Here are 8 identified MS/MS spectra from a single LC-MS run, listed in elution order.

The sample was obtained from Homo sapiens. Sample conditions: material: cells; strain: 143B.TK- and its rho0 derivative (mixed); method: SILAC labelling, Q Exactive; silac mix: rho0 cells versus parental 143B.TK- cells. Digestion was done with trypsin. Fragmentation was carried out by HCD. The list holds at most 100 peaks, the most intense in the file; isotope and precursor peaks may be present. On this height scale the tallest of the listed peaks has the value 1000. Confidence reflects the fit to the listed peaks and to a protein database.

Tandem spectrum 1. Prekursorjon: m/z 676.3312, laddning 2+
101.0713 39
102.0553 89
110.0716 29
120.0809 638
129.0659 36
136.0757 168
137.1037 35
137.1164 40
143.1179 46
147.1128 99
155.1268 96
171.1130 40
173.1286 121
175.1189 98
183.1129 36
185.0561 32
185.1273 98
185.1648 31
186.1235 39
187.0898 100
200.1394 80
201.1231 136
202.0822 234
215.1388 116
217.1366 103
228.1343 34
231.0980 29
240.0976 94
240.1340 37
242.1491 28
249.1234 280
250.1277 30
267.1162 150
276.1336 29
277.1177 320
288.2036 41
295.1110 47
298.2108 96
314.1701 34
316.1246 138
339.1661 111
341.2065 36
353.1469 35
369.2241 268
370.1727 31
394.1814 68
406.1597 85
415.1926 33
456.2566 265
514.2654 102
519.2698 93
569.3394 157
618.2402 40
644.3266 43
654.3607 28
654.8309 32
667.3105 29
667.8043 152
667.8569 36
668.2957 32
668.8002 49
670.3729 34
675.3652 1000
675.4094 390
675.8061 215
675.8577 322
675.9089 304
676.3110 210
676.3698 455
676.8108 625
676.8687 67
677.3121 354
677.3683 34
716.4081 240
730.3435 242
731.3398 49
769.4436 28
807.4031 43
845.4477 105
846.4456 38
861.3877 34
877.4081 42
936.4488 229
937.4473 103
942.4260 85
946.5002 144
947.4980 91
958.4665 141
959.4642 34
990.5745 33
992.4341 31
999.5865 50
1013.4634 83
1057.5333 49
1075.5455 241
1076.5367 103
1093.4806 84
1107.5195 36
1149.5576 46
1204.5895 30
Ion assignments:
| m/z | ion |
|---|---|
| 175.1189 | y1 |
| 369.2241 | y3 |
| 456.2566 | y4 |
| 569.3394 | y5 |
| 716.4081 | y6 |
| 845.4477 | y7 |
| 946.5002 | y8 |
| 1075.5455 | y9 |
| 1204.5895 | y10 |
| 277.1177 | b2 |
| 406.1597 | b3 |
| 1057.5333 | y9-H2O |
| 618.2402 | b5-H2O |
| 249.1234 | a2 |
| 102.0553 | Imm-E |
| 120.0809 | Imm-F |
| 250.1277 | a2 13C |
| 846.4456 | y7 13C |
| 947.4980 | y8 13C |
Ranking:
#1 FQ[Deamidated]ETEFLSPPR, confident
Cleavages seen: 9 of 10
Measured neutral mass: 1350.648 Da

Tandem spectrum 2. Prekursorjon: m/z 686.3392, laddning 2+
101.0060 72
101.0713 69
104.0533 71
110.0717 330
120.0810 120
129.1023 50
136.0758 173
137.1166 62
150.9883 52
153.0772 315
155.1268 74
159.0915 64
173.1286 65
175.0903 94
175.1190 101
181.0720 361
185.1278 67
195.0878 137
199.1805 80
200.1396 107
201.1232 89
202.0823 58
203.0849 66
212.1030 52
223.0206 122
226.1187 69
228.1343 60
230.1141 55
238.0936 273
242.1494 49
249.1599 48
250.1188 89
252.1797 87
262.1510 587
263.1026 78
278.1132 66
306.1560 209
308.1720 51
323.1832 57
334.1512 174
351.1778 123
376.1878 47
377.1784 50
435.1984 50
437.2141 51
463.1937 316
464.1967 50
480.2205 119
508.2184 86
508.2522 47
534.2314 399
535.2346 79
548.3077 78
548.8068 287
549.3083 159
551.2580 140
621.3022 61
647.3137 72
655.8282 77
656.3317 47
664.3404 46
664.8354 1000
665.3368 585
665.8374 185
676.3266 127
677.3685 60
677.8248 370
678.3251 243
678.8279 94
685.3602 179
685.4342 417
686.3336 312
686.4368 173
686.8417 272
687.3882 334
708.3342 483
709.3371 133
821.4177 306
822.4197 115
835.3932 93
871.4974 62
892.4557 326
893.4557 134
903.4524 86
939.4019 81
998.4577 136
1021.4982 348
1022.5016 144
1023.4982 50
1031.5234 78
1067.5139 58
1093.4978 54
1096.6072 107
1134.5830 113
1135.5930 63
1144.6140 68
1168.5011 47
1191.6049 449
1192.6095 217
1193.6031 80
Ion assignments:
| m/z | ion |
|---|---|
| 175.1190 | y1 |
| 262.1510 | y2 |
| 377.1784 | y3 |
| 508.2184 | y4 |
| 621.3022 | y5 |
| 708.3342 | y6 |
| 821.4177 | y7 |
| 892.4557 | y8 |
| 1021.4982 | y9 |
| 1134.5830 | y10 |
| 1191.6049 | y11 |
| 181.0720 | b1 |
| 238.0936 | b2 |
| 351.1778 | b3 |
| 480.2205 | b4 |
| 551.2580 | b5 |
| 664.3404 | b6 |
| 376.1878 | b7++ |
| 153.0772 | a1 |
| 323.1832 | a3 |
| 677.8248 | precursor-NH3++ |
| 686.3336 | precursor++ |
| 173.1286 | int. IS-CO |
| 185.1278 | int. AI |
| 201.1232 | int. IS |
| 104.0533 | Imm-M |
| 110.0717 | Imm-H |
| 678.3251 | precursor-NH3++ 13C |
| 678.8279 | precursor-NH3++ 13C2 |
| 709.3371 | y6 13C |
| 822.4197 | y7 13C |
| 893.4557 | y8 13C |
| 1022.5016 | y9 13C |
| 1023.4982 | y9 13C2 |
| 1135.5930 | y10 13C |
| 1192.6095 | y11 13C |
| 1193.6031 | y11 13C2 |
Ranking:
#1 [Carbamyl]-HGLEAISIMDSR, confident
Cleavages seen: 11 of 11
Measured neutral mass: 1370.664 Da

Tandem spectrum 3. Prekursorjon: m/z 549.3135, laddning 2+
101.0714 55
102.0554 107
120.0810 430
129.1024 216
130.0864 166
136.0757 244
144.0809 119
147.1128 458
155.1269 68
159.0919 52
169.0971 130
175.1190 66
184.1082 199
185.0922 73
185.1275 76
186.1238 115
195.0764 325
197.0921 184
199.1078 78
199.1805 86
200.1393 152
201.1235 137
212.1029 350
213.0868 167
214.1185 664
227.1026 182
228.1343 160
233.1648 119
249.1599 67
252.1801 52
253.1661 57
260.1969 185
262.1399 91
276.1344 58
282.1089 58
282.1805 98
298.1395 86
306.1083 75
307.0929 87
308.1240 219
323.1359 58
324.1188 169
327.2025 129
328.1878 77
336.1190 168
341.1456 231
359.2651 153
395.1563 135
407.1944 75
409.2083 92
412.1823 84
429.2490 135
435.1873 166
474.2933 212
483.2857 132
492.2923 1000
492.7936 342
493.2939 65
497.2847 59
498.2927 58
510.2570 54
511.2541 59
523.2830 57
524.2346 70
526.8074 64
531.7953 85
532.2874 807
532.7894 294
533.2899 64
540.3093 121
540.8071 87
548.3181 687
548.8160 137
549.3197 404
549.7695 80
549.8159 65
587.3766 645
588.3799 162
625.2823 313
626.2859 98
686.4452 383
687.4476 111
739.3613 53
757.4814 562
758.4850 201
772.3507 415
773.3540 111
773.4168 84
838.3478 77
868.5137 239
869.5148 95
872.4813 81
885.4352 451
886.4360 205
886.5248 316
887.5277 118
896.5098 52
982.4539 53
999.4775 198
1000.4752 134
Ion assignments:
| m/z | ion |
|---|---|
| 147.1128 | y1 |
| 260.1969 | y2 |
| 359.2651 | y3 |
| 474.2933 | y4 |
| 587.3766 | y5 |
| 686.4452 | y6 |
| 757.4814 | y7 |
| 886.5248 | y8 |
| 492.2923 | y9++ |
| 212.1029 | b2 |
| 341.1456 | b3 |
| 412.1823 | b4 |
| 511.2541 | b5 |
| 739.3613 | b7 |
| 129.1024 | y1-H2O |
| 130.0864 | y1-NH3 |
| 868.5137 | y8-H2O |
| 483.2857 | y9-H2O++ |
| 195.0764 | b2-NH3 |
| 323.1359 | b3-H2O |
| 324.1188 | b3-NH3 |
| 395.1563 | b4-NH3 |
| 184.1082 | a2 |
| 540.3093 | precursor-H2O++ |
| 199.1078 | int. PQ[Deamidated]-CO |
| 227.1026 | int. PQ[Deamidated] |
| 298.1395 | int. PQ[Deamidated]A |
| 328.1878 | int. VLD |
| 492.7936 | y9++ 13C |
| 493.2939 | y9++ 13C2 |
| 540.8071 | precursor-H2O++ 13C |
| 588.3799 | y5 13C |
| 687.4476 | y6 13C |
| 758.4850 | y7 13C |
| 869.5148 | y8-H2O 13C |
| 887.5277 | y8 13C |
Ranking:
#1 NPQ[Deamidated]AVLDVLK, confident
Cleavages seen: 9 of 9
Measured neutral mass: 1096.612 Da

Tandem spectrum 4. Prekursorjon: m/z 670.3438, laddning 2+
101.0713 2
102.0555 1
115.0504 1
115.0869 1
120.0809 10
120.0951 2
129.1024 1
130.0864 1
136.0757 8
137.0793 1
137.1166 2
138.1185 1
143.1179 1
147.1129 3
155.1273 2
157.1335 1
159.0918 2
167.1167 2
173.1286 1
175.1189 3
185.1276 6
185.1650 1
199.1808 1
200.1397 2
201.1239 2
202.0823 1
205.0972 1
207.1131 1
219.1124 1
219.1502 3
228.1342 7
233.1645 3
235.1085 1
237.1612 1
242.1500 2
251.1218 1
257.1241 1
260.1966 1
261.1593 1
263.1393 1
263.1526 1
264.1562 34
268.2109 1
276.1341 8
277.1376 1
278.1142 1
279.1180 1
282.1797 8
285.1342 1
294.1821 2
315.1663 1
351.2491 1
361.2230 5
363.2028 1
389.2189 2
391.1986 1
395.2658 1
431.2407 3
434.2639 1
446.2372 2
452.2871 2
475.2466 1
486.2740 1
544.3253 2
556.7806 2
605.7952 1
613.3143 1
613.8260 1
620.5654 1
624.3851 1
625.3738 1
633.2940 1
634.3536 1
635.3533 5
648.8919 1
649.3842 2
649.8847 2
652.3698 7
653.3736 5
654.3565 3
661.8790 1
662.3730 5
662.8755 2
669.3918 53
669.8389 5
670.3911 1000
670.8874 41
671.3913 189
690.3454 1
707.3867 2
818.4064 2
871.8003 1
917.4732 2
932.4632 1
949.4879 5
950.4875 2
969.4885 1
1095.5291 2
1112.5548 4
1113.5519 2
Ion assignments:
| m/z | ion |
|---|---|
| 147.1129 | y1 |
| 294.1821 | y2 |
| 431.2407 | y3 |
| 544.3253 | y4 |
| 707.3867 | y5 |
| 949.4879 | y7 |
| 475.2466 | y7++ |
| 1112.5548 | y8 |
| 556.7806 | y8++ |
| 115.0504 | b1 |
| 228.1342 | b2 |
| 391.1986 | b3 |
| 633.2940 | b5 |
| 129.1024 | y1-H2O |
| 130.0864 | y1-NH3 |
| 932.4632 | y7-NH3 |
| 1095.5291 | y8-NH3 |
| 200.1397 | a2 |
| 363.2028 | a3 |
| 101.0713 | Imm-Q |
| 120.0809 | Imm-F |
| 136.0757 | Imm-Y |
| 137.0793 | Imm-Y 13C |
| 950.4875 | y7 13C |
| 1113.5519 | y8 13C |
Ranking:
#1 [Carbamyl]-ALYNQYIHFK, confident
Cleavages seen: 8 of 9
Measured neutral mass: 1338.673 Da

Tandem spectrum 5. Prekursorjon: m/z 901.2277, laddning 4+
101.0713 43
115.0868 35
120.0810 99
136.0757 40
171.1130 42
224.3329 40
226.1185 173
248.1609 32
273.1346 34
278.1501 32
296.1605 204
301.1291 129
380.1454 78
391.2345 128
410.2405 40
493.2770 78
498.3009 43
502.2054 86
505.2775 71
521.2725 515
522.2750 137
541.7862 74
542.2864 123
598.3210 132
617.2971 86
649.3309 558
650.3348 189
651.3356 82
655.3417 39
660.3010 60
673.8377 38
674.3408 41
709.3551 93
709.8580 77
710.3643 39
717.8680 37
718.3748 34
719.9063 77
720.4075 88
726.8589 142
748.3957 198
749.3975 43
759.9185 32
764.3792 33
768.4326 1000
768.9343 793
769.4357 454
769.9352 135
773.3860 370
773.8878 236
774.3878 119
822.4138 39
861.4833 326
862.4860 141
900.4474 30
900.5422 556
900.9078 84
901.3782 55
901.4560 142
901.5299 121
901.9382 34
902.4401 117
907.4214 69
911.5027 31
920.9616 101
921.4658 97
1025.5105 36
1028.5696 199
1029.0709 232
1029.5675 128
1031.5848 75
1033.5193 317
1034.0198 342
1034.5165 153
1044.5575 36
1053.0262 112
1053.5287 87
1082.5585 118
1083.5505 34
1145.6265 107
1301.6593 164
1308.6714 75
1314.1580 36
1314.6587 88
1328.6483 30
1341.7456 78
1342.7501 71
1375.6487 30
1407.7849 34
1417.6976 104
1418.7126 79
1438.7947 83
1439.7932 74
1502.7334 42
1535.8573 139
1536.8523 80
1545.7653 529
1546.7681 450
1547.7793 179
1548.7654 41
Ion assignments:
| m/z | ion |
|---|---|
| 649.3309 | y6 |
| 748.3957 | y7 |
| 861.4833 | y8 |
| 1031.5848 | y10 |
| 1145.6265 | y11 |
| 1341.7456 | y13 |
| 1438.7947 | y14 |
| 719.9063 | y14++ |
| 1535.8573 | y15 |
| 768.4326 | y15++ |
| 1028.5696 | y20++ |
| 171.1130 | b2 |
| 907.4214 | b9 |
| 617.2971 | b13++ |
| 673.8377 | b14++ |
| 1417.6976 | b15 |
| 709.3551 | b15++ |
| 1545.7653 | b16 |
| 773.3860 | b16++ |
| 920.9616 | b19++ |
| 1033.5193 | b21++ |
| 1314.1580 | b27++ |
| 759.9185 | y15-NH3++ |
| 1328.6483 | b14-H2O |
| 764.3792 | b16-H2O++ |
| 226.1185 | int. QP |
| 278.1501 | int. PPT-H2O |
| 296.1605 | int. PPT |
| 391.2345 | int. PPPV |
| 410.2405 | int. LAQP |
| 505.2775 | int. PPPVN |
| 521.2725 | int. PPTPQ |
| 101.0713 | Imm-Q |
| 120.0810 | Imm-F |
| 522.2750 | int. PPTPQ 13C |
| 650.3348 | y6 13C |
| 651.3356 | y6 13C2 |
| 674.3408 | b14++ 13C |
| 709.8580 | b15++ 13C |
| 710.3643 | b15++ 13C2 |
| 720.4075 | y14++ 13C |
| 749.3975 | y7 13C |
| 768.9343 | y15++ 13C |
| 769.4357 | y15++ 13C2 |
| 769.9352 | y15++ 13C3 |
| 773.8878 | b16++ 13C |
| 774.3878 | b16++ 13C2 |
| 862.4860 | y8 13C |
| 921.4658 | b19++ 13C |
| 1029.0709 | y20++ 13C |
| 1029.5675 | y20++ 13C2 |
| 1034.0198 | b21++ 13C |
| 1034.5165 | b21++ 13C2 |
| 1314.6587 | b27++ 13C |
| 1342.7501 | y13 13C |
| 1418.7126 | b15 13C |
| 1439.7932 | y14 13C |
| 1536.8523 | y15 13C |
| 1546.7681 | b16 13C |
| 1547.7793 | b16 13C2 |
Ranking:
#1 LGSDFGSSRPAASLAQPPTPQPPPVNGILVPNGFSK isolated at M+1, probable
Cleavages seen: 16 of 35
Measured neutral mass: 3600.882 Da (M+1 peak)

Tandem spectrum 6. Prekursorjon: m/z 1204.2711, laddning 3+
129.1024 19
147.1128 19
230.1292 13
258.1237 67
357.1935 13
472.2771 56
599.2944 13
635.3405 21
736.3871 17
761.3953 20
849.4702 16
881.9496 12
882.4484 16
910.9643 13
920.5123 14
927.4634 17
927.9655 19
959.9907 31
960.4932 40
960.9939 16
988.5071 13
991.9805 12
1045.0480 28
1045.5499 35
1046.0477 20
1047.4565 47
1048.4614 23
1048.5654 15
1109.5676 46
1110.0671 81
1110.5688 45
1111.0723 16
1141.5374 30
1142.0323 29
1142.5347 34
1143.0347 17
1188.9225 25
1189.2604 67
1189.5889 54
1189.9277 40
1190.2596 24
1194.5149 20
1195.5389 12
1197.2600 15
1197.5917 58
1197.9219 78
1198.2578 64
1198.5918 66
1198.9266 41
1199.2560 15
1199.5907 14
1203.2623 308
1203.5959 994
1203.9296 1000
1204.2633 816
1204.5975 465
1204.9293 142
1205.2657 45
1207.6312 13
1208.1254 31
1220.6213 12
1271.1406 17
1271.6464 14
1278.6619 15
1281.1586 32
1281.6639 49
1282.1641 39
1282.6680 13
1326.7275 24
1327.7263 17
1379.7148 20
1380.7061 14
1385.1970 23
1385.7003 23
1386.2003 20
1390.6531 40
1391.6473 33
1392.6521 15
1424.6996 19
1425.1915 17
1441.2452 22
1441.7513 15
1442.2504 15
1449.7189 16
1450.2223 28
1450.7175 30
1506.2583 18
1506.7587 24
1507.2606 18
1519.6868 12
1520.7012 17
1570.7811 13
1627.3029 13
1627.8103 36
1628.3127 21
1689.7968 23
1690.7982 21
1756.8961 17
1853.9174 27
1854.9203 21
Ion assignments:
| m/z | ion |
|---|---|
| 147.1128 | y1 |
| 472.2771 | y4 |
| 635.3405 | y5 |
| 736.3871 | y6 |
| 849.4702 | y7 |
| 920.5123 | y8 |
| 1048.5654 | y9 |
| 1278.6619 | y11 |
| 1379.7148 | y12 |
| 1385.1970 | y25++ |
| 1449.7189 | y26++ |
| 1506.2583 | y27++ |
| 1627.3029 | y29++ |
| 258.1237 | b2 |
| 357.1935 | b3 |
| 599.2944 | b5 |
| 1756.8961 | b16 |
| 129.1024 | y1-H2O |
| 230.1292 | a2 |
| 1203.9296 | precursor+++ |
| 1204.2633 | precursor+++ 13C |
| 1204.5975 | precursor+++ 13C2 |
| 1204.9293 | precursor+++ 13C3 |
| 1385.7003 | y25++ 13C |
| 1386.2003 | y25++ 13C2 |
| 1450.2223 | y26++ 13C |
| 1450.7175 | y26++ 13C2 |
| 1506.7587 | y27++ 13C |
| 1507.2606 | y27++ 13C2 |
| 1627.8103 | y29++ 13C |
| 1628.3127 | y29++ 13C2 |
Ranking:
#1 AWVNQLETQTGEASKLPYDVTTEQALTYPEVK isolated at M+1, probable
Cleavages seen: 15 of 31
Measured neutral mass: 3609.791 Da (M+1 peak)

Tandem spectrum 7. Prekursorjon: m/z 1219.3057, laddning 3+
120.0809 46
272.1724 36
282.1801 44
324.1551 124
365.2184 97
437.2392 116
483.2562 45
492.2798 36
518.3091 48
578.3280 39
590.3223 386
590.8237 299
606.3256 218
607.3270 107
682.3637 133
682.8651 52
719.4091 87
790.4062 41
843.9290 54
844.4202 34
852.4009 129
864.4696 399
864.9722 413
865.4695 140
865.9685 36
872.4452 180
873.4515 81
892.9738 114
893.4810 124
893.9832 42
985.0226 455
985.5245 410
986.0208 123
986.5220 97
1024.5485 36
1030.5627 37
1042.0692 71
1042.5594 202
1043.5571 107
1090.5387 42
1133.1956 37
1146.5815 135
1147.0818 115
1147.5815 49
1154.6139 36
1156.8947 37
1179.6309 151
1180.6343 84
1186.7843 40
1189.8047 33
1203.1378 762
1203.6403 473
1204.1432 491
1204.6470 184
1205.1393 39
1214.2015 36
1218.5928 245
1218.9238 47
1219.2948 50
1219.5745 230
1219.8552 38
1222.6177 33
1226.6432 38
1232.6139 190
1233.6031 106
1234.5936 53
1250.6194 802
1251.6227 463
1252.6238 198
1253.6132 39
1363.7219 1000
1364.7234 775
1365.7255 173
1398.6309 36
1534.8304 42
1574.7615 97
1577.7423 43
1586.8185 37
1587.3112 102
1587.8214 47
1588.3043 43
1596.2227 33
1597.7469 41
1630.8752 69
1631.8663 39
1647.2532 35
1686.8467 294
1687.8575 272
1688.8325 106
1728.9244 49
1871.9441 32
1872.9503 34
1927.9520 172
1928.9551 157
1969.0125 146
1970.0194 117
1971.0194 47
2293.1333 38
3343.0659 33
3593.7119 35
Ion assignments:
| m/z | ion |
|---|---|
| 872.4452 | y8 |
| 1179.6309 | y11 |
| 590.3223 | y11++ |
| 1363.7219 | y13 |
| 682.3637 | y13++ |
| 1630.8752 | y16 |
| 864.4696 | y17++ |
| 892.9738 | y18++ |
| 985.0226 | y20++ |
| 1154.6139 | y23++ |
| 1203.1378 | y24++ |
| 852.4009 | b8 |
| 1250.6194 | b12 |
| 1686.8467 | b16 |
| 843.9290 | b16++ |
| 1927.9520 | b19 |
| 1146.5815 | b23++ |
| 1232.6139 | b12-H2O |
| 1222.6177 | a12 |
| 324.1551 | int. PPE |
| 365.2184 | int. PPGL |
| 437.2392 | int. LPPE |
| 492.2798 | int. PSPPL |
| 590.8237 | y11++ 13C |
| 682.8651 | y13++ 13C |
| 864.9722 | y17++ 13C |
| 865.4695 | y17++ 13C2 |
| 865.9685 | y17++ 13C3 |
| 873.4515 | y8 13C |
| 893.4810 | y18++ 13C |
| 893.9832 | y18++ 13C2 |
| 985.5245 | y20++ 13C |
| 986.0208 | y20++ 13C2 |
| 986.5220 | y20++ 13C3 |
| 1147.0818 | b23++ 13C |
| 1147.5815 | b23++ 13C2 |
| 1180.6343 | y11 13C |
| 1203.6403 | y24++ 13C |
| 1204.1432 | y24++ 13C2 |
| 1204.6470 | y24++ 13C3 |
| 1251.6227 | b12 13C |
| 1252.6238 | b12 13C2 |
| 1364.7234 | y13 13C |
| 1365.7255 | y13 13C2 |
| 1631.8663 | y16 13C |
| 1687.8575 | b16 13C |
| 1928.9551 | b19 13C |
Ranking:
#1 EGLMVGHQPSTLPPELPSGPPGLPSPPLPEEALGTR isolated at M+1, probable
Cleavages seen: 10 of 35
Measured neutral mass: 3654.895 Da (M+1 peak)

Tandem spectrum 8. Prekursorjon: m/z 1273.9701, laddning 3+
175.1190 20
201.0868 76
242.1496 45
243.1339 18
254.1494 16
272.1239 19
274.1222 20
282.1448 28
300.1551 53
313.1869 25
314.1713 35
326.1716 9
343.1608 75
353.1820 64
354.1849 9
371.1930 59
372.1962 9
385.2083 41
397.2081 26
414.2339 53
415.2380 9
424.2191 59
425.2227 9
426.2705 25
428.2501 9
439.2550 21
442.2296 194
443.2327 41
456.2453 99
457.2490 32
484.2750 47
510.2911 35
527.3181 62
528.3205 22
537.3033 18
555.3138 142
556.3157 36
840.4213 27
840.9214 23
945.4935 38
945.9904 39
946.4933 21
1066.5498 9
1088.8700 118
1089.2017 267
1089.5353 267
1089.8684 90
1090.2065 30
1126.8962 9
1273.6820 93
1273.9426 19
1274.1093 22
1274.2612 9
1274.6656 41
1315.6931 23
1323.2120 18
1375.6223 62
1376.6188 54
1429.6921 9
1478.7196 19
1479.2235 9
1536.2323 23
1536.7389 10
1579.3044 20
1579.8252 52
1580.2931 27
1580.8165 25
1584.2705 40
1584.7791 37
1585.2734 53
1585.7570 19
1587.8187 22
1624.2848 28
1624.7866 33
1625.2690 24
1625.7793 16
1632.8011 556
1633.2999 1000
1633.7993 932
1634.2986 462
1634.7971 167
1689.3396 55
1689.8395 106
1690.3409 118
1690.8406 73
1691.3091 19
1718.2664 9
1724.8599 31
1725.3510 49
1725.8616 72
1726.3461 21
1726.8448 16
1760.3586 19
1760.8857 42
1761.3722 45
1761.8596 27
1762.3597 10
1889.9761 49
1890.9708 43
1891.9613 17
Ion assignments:
| m/z | ion |
|---|---|
| 175.1190 | y1 |
| 840.4213 | y14++ |
| 1889.9761 | y16 |
| 945.4935 | y16++ |
| 1584.2705 | y28++ |
| 1632.8011 | y29++ |
| 1689.3396 | y30++ |
| 1724.8599 | y31++ |
| 201.0868 | b2 |
| 300.1551 | b3 |
| 371.1930 | b4 |
| 442.2296 | b5 |
| 555.3138 | b6 |
| 1624.2848 | y29-NH3++ |
| 282.1448 | b3-H2O |
| 353.1820 | b4-H2O |
| 424.2191 | b5-H2O |
| 537.3033 | b6-H2O |
| 414.2339 | a5 |
| 527.3181 | a6 |
| 242.1496 | int. AVA |
| 313.1869 | int. AVAA |
| 326.1716 | int. DPL |
| 354.1849 | b4-H2O 13C |
| 372.1962 | b4 13C |
| 415.2380 | a5 13C |
| 425.2227 | b5-H2O 13C |
| 443.2327 | b5 13C |
| 528.3205 | a6 13C |
| 556.3157 | b6 13C |
| 840.9214 | y14++ 13C |
| 945.9904 | y16++ 13C |
| 946.4933 | y16++ 13C2 |
| 1584.7791 | y28++ 13C |
| 1585.2734 | y28++ 13C2 |
| 1624.7866 | y29-NH3++ 13C |
| 1633.2999 | y29++ 13C |
| 1633.7993 | y29++ 13C2 |
| 1634.2986 | y29++ 13C3 |
| 1689.8395 | y30++ 13C |
| 1690.3409 | y30++ 13C2 |
| 1690.8406 | y30++ 13C3 |
| 1725.3510 | y31++ 13C |
| 1725.8616 | y31++ 13C2 |
| 1890.9708 | y16 13C |
| 1891.9613 | y16 13C2 |
Ranking:
#1 EAVAALPPDVTTQSVMGFDPLPPSDTIYSYVRPER isolated at M+1, probable
Cleavages seen: 9 of 34
Measured neutral mass: 3818.888 Da (M+1 peak)